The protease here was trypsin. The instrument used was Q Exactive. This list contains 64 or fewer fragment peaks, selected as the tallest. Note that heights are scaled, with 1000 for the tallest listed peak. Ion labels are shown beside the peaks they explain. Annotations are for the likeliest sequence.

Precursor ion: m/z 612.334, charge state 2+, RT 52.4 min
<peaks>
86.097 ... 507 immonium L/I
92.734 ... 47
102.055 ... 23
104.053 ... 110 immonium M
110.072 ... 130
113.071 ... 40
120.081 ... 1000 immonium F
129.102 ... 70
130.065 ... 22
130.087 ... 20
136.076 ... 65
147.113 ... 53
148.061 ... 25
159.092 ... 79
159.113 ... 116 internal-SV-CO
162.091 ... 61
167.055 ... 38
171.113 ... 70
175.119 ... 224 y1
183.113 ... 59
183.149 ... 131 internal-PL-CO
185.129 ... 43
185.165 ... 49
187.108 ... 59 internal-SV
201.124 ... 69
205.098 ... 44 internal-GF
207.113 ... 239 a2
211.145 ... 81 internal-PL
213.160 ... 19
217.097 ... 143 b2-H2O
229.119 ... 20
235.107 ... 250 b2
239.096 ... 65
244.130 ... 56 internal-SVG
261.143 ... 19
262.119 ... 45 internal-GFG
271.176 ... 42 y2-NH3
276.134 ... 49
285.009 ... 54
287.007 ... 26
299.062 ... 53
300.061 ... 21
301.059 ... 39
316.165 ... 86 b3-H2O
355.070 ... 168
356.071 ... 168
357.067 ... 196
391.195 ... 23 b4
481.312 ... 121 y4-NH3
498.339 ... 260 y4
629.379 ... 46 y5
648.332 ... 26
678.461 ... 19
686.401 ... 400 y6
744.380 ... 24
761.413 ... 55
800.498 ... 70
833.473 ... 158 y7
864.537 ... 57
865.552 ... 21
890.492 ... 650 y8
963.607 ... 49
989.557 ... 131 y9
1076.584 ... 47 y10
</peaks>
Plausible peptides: {"FSVGFGMPLLR": "confident"}
Elemental formula: C58H90N14O13S
Calculated monoisotopic mass: 1222.6533 Da
Share of listed intensity explained: 69%
Measured neutral mass: 1222.653 Da
Order not shown by the fragments: P8-L10